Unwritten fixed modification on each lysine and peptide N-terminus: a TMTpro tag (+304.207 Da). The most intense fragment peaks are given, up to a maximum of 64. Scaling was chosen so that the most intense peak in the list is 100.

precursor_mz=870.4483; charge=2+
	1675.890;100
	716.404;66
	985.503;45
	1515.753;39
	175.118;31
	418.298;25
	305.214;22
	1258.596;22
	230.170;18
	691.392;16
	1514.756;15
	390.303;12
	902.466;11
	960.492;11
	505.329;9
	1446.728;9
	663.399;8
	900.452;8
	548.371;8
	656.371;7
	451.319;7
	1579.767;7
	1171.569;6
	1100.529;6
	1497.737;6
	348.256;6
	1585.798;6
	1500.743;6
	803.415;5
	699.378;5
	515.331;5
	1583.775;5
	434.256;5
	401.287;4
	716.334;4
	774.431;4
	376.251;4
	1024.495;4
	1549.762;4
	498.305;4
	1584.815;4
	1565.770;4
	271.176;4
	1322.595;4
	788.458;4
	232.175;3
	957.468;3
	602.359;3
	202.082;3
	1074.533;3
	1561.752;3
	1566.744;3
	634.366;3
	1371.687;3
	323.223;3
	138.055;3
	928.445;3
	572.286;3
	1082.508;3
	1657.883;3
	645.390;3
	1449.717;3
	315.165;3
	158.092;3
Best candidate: LSADM[+15.9949]ADNSNLIR, 99%
Modified residues: oxidation on M5; Molecular formula: C65[13C]7H123N19[15N]2O26S; Calculated mass: 1738.8844 Da; Error: -1.4 ppm; Matched intensity: 53%; Protein's organism: Mus musculus; Measured neutral mass: 1738.882 Da; Stretches of unproven order: A3-D4, A6-D7
Annotation:
716.404  y6
985.503  y9-CH4SO
175.118  y1
418.298  b1
305.214  tag ion
1258.596  y12-CH4SO
691.392  b4
390.303  a1
902.466  y8
960.492  b7-CH4SO
505.329  b2
663.399  a4
548.371  a3
1171.569  y11-CH4SO
1100.529  y10-CH4SO
699.378  y6-NH3
515.331  y4
401.287  y3
774.431  b5-CH4SO
1024.495  b7
498.305  y4-NH3
1565.770  b12
271.176  y2-NH3
1322.595  y12
602.359  y5
1074.533  b8-CH4SO
315.165  int(SNL)
158.092  y1-NH3

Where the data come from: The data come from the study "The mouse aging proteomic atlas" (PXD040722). The material is from Mus musculus. Recorded for this sample: strain: C57BL/6J; genotype: wild type; mixed in run: ages 6, 15, 24 and 30 months. For digestion, trypsin was used. Instrument = Orbitrap Fusion Lumos.